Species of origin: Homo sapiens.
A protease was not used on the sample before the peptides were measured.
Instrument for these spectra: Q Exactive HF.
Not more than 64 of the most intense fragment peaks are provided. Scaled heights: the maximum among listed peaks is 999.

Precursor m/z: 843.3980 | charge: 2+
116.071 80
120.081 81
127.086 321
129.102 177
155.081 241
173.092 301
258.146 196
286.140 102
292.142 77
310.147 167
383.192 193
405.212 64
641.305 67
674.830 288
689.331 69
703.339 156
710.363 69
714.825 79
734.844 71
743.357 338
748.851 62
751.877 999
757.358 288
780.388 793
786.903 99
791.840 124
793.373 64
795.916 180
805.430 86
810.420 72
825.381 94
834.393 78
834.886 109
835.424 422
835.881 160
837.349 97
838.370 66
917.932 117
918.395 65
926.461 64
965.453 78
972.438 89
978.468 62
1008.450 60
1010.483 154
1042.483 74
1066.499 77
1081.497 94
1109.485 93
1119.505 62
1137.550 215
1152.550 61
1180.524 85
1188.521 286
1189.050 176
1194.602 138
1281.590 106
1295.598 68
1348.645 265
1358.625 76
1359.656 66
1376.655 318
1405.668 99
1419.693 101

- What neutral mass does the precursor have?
  In daltons, 1684.781, from (m/z − 1.00728) × 2.

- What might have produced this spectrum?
  SGIFTNTKESSSHHPG (0.99)

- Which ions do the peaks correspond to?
  y2 (173.092); y3 (310.147); y8 (837.349); y9 (965.453); y10 (1066.499); y11 (1180.524); y12 (1281.590); y12++ (641.305); y13++ (714.825); b3 (258.146); b4 (405.212); b9 (978.468); b11 (1152.550); b13 (1376.655); b14++ (757.358); y2-H2O (155.081); y3-H2O (292.142); b7-H2O (703.339); b13-H2O (1358.625); b13-NH3 (1359.656); b14-NH3++ (748.851); a13 (1348.645); p-H2O++ (834.393); p-NH3++ (834.886); immonium F (120.081)

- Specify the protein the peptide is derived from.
  Fibrinogen alpha chain (FGA, P02671), residues 551 to 566.

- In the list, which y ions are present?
  y2, y3, y8, y9, y10, y11, y12 and y13.

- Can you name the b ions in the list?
  b3, b4, b9, b11, b13 and b14.

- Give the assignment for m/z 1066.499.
  The signal at m/z 1066.499 is annotated y10: the last 10 residues (TKESSSHHPG), charge 1+.